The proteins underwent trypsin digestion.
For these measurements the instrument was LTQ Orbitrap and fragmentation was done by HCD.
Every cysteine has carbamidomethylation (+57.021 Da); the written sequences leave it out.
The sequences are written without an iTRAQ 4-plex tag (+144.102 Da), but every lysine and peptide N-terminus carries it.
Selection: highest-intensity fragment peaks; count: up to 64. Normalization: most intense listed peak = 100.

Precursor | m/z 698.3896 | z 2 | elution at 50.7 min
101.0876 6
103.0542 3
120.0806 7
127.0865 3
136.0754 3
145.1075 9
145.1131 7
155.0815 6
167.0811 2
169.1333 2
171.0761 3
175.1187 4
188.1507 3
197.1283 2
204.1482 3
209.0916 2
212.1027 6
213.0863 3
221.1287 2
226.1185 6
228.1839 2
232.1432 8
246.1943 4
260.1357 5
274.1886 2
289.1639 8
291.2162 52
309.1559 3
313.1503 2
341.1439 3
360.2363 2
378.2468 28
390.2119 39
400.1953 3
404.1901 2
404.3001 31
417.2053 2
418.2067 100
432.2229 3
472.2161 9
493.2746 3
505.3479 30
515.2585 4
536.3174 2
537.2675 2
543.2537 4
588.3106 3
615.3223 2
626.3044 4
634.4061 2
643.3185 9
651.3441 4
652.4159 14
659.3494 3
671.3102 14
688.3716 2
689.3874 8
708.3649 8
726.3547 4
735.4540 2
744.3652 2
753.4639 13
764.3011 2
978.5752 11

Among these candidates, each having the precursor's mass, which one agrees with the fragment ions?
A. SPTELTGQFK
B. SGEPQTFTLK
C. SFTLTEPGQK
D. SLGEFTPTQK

Chosen: B (SGEPQTFTLK). Matched ions (b and y): 2 for A, 12 for B, 2 for C and 2 for D.

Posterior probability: 0.99
Marked peaks:
120.0806 → immonium F
204.1482 → a1
226.1185 → PQ internal
232.1432 → b1
274.1886 → y1-NH3
289.1639 → b2
291.2162 → y1
390.2119 → a3
400.1953 → b3-H2O
404.3001 → y2
418.2067 → b3
505.3479 → y3
515.2585 → b4
615.3223 → a5
634.4061 → y4-H2O
643.3185 → b5
652.4159 → y4
688.3716 → PQTFTL internal
689.3874 → precursor-H2O²⁺
726.3547 → b6-H2O
735.4540 → y5-H2O
744.3652 → b6
753.4639 → y5
978.5752 → y7